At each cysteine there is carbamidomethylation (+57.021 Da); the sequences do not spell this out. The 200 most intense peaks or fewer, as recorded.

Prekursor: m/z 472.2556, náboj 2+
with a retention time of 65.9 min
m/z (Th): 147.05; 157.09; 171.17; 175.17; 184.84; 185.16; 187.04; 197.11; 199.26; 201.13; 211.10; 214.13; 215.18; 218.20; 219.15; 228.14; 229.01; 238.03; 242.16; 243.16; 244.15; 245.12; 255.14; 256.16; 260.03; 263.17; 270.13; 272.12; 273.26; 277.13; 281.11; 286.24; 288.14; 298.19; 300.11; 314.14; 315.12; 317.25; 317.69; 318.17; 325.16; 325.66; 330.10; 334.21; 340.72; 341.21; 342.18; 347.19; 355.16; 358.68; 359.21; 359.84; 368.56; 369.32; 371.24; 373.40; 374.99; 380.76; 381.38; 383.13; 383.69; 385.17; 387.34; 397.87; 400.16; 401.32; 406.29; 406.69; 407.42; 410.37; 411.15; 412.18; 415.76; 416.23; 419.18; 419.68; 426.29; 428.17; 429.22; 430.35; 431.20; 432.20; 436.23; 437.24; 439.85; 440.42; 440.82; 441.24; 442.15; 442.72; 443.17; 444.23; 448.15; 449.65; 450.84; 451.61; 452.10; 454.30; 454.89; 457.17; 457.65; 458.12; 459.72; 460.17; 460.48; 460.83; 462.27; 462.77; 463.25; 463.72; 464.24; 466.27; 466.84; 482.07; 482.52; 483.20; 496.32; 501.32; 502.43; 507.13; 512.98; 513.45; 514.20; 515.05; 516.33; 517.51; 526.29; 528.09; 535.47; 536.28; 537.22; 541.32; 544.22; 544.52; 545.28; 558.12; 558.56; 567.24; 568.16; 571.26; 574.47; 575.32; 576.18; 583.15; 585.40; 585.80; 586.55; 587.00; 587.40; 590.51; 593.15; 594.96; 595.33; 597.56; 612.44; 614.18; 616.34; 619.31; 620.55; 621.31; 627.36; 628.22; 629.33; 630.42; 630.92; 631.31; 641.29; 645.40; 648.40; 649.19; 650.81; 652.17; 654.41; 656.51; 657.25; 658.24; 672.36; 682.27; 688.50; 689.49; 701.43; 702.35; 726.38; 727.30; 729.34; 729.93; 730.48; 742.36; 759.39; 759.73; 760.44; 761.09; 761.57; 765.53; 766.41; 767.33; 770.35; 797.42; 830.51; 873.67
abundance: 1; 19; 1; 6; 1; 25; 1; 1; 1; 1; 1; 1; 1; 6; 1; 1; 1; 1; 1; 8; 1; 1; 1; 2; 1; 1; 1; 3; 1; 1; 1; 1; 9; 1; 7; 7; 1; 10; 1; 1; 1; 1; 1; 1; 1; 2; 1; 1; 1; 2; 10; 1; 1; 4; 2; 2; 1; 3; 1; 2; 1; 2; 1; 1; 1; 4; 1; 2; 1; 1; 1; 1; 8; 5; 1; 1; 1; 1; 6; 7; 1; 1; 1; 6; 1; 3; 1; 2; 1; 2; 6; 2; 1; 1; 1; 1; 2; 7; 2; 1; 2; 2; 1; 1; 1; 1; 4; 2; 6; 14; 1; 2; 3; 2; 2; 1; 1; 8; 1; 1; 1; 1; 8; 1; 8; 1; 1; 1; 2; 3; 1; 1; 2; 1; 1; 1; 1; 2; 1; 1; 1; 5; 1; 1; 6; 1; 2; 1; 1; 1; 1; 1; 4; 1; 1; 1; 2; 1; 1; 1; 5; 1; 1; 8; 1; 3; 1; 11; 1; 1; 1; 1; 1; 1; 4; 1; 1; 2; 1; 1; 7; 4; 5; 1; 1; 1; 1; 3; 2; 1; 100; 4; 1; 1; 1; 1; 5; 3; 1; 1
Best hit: [+42.0106]-AEAEAIVAK
Reliability: very high, 99%
Mods: acetylation on the N-terminus
Elemental formula: C41H70N10O15
Calculated mass: 942.5022 Da
Mass error: -5.9 ppm
Share of listed intensity explained: 18%
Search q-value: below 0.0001
Explained peaks:
m/z 218.20: y2
m/z 317.25: y3
m/z 430.35: y4
m/z 501.32: y5
m/z 630.42: y6
m/z 701.43: y7
m/z 415.76: y8 2+
m/z 243.16: b2
m/z 314.14: b3
m/z 443.17: b4
m/z 514.20: b5
m/z 627.36: b6
m/z 726.38: b7
m/z 797.42: b8
m/z 431.20: y4 13C
m/z 502.43: y5 13C
m/z 515.05: b5 13C
m/z 628.22: b6 13C
m/z 727.30: b7 13C

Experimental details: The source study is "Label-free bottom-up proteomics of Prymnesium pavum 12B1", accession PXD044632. Sample from Prymnesium parvum. Sample conditions: strain: 12B1; material: lyophilized cell pellet; extract: tryptic peptides (urea/SDS lysate). Enzyme used for proteolysis: trypsin. Instrument: Orbitrap Fusion (fragmentation by CID). Low-resolution MS/MS; allow 0.5 m/z on fragment masses.